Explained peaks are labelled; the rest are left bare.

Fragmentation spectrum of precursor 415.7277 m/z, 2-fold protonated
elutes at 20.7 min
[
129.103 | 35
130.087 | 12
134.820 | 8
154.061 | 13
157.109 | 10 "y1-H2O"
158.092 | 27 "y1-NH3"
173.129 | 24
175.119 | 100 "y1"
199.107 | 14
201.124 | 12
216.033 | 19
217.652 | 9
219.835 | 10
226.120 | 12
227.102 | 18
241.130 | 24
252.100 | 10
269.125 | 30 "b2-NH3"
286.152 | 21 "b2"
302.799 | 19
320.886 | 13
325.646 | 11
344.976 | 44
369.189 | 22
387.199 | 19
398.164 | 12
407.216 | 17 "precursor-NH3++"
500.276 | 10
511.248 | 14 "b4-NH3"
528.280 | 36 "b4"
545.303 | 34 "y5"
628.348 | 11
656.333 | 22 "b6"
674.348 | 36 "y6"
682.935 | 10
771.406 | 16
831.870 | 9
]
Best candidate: REIEAGR, 0.90
Mass error: +0.3 ppm; Explained intensity: 46%; Bond coverage: 4 of 6; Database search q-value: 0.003; Order not fixed by the main ion series: I3-E4, A5-G6

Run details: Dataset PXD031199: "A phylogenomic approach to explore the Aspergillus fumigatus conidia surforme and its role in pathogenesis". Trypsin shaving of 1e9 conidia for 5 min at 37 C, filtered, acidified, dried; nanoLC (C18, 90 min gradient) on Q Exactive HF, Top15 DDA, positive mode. Sample details: material: conidial surface peptides (trypsin shaving); medium: potato dextrose agar. Proteins were subjected to digestion with trypsin. MS used: Q Exactive HF.